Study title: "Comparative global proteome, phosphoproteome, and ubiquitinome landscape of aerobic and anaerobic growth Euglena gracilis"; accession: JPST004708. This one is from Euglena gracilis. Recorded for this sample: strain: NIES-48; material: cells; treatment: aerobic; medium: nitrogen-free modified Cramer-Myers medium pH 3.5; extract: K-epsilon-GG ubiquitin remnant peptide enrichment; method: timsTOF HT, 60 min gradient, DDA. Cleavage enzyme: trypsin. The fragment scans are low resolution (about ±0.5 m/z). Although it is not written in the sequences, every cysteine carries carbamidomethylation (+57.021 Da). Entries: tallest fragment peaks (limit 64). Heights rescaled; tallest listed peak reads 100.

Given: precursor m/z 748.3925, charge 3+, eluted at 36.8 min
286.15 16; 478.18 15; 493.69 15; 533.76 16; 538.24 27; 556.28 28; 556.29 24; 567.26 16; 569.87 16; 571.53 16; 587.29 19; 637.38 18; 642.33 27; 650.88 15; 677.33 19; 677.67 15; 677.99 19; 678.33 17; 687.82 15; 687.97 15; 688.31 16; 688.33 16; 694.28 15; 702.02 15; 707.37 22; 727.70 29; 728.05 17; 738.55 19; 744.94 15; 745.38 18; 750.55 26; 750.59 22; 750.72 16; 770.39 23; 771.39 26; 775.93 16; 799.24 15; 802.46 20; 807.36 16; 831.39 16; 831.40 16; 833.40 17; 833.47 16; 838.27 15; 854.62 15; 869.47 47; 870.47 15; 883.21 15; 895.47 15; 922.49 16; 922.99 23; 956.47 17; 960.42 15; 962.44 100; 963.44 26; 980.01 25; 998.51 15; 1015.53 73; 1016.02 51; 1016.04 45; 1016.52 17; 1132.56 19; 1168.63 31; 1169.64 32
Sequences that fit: {"NGRLAM[+15.9949]TAMLGLEVQSHITGK": 0.40, "NGRLAM[+15.9949]TAMLGLEVQSHLTGK": 0.40, "NGRLAMTAM[+15.9949]LGLEVQSHITGK": 0.10}
Observed mass: 2242.156 Da
Labelled peaks under the best match: b(9) (962.44); y(8) (869.47); y(11) (1168.63); y(10)^2+ (556.28); y(6) (642.33); b(10)^2+ or y(5)-NH3 (538.24); b(9) isotope (963.44); y(7) (770.39); y(13)^2+ (707.37); b(11) (1132.56); b(11)^2+ (567.26); b(13)^2+ (688.33); b(8) (831.39); y(8) isotope (870.47); y(9) (998.51)